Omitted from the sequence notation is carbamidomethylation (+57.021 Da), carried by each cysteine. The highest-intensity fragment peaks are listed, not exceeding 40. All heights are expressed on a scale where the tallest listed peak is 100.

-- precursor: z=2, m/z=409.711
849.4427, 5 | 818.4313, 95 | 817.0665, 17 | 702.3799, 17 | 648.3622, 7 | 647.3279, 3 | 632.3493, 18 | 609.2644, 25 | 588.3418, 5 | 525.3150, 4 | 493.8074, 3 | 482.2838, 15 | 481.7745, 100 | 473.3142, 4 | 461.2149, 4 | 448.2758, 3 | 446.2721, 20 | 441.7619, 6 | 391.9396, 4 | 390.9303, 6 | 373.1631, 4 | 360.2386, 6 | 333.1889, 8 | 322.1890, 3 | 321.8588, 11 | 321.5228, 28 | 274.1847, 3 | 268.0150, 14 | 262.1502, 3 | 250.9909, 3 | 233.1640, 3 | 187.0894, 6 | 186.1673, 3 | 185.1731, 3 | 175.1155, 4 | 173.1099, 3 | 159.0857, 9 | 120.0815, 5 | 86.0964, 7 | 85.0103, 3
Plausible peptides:
* DAWIASR	very likely, 90%
Modified residues: none
Chemical formula: C36H55N11O11
Backbone bonds with an ion: 5 of 6
Observed mass: 817.407 Da
Marked peaks:
175.1155	y1
262.1502	y2
333.1889	y3
446.2721	y4
632.3493	y5
86.0964	Imm-L/I

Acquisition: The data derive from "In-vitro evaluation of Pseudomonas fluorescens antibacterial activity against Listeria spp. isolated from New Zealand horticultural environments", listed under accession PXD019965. The sample was taken from Pseudomonas fluorescens. Pseudomonas fluorescens isolates from an apple packhouse that inhibit Listeria on solid media were profiled by whole-cell lysate proteomics to compare secretion system proteins, especially the type VI secretion system, among strains. Four strains were analysed. Cultures grown 24 h in BHI broth, pelleted; whole-cell lysates urea-denatured, cysteines alkylated with iodoacetamide, trypsin digested; nanoLC-MS/MS on TripleTOF 6600 with information-dependent acquisition, ProteinPilot search against UniProt P. fluorescens. The sample: material: cells; medium: BHI broth; time: 24 h growth; extract: whole-cell lysate, tryptic digest. Protein digestion was performed with trypsin. These spectra were measured on TripleTOF 6600.